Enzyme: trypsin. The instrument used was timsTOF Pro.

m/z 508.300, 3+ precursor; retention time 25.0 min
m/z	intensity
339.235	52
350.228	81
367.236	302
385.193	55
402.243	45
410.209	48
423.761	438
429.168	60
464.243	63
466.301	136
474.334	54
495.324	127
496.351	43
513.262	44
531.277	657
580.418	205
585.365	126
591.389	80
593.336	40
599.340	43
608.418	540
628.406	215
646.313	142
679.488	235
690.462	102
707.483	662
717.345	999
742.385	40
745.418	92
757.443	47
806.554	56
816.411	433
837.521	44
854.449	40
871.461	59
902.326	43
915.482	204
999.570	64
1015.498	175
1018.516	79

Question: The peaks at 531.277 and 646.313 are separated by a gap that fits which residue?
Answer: Subtraction gives 115.036, which matches the residue mass of aspartate (D) (115.027).

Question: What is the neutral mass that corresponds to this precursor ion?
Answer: 1521.878 Da, which is the difference m/z − 1.00728 multiplied by 3.

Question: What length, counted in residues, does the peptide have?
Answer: Number of residues: 15.

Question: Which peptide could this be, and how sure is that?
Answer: KIPVGLVVADPDTAK
Probability: 0.99

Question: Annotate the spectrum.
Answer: y7 = 717.345, b7 = 707.483, y5 = 531.277, b6 = 608.418, y8 = 816.411, IPVG internal = 367.236, a7 = 679.488, a6 = 580.418, y9 = 915.482, y6 = 646.313, PVGLV internal = 466.301, b5 = 495.324, b7-17 = 690.462, b6-17 = 591.389, b8 = 806.554, b3 = 339.235, y5-18 = 513.262